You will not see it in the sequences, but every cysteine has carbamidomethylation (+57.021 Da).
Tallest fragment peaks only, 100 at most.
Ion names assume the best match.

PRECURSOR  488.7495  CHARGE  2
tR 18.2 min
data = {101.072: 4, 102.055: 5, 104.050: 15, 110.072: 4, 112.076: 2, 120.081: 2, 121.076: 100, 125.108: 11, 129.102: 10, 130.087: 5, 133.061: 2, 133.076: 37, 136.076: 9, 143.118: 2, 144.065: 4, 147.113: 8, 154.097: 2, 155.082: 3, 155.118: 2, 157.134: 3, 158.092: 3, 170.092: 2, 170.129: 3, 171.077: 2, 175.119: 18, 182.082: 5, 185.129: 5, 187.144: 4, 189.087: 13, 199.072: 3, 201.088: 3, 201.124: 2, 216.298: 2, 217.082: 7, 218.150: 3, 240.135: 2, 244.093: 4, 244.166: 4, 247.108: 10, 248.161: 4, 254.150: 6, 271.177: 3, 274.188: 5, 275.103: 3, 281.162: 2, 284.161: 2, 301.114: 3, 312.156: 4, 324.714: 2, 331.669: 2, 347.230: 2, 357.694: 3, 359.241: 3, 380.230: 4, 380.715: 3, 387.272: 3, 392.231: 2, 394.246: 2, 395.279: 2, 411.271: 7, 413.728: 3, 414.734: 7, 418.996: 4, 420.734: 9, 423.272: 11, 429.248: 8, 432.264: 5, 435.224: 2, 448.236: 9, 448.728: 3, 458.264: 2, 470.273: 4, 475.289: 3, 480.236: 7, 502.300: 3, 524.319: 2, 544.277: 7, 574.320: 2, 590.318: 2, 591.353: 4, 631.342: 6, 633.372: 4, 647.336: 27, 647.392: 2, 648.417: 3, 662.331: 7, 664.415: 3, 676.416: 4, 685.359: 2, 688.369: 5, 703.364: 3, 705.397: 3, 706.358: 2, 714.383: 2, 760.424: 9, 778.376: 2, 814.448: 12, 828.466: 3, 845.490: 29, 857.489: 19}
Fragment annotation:
m/z 647.336: y6
m/z 189.087: a2
m/z 129.102: y1-H2O
m/z 760.424: y7
m/z 147.113: y1
m/z 480.236: p-NH3^2+
m/z 217.082: b2
m/z 130.087: y1-NH3
m/z 101.072: imm(Q)
m/z 248.161: y2
m/z 312.156: b3-H2O
m/z 199.072: b2-H2O
m/z 475.289: y4
m/z 380.715: y7^2+
m/z 347.230: y3
m/z 590.318: y5
m/z 458.264: y4-NH3
Sequences that fit:
1. DTIGDQVTK (confidence 99%)
Modified residues: none
Elemental formula: C40H69N11O17
Mass error: -2.9 ppm
Intensity explained: 18%
Cleavages seen: 7 of 8
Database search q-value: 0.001

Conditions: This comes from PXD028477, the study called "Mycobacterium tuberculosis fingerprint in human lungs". Species listed for the study: Homo sapiens and Mycobacterium tuberculosis H37Rv. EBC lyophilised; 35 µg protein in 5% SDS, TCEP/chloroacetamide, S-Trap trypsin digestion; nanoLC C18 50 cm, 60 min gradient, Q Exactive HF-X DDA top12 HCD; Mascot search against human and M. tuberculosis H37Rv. Conditions of this sample: material: exhaled breath condensate; extract: total protein, trypsin digest. Enzymatic digestion was performed using trypsin. The mass spectrometer was Q Exactive HF-X.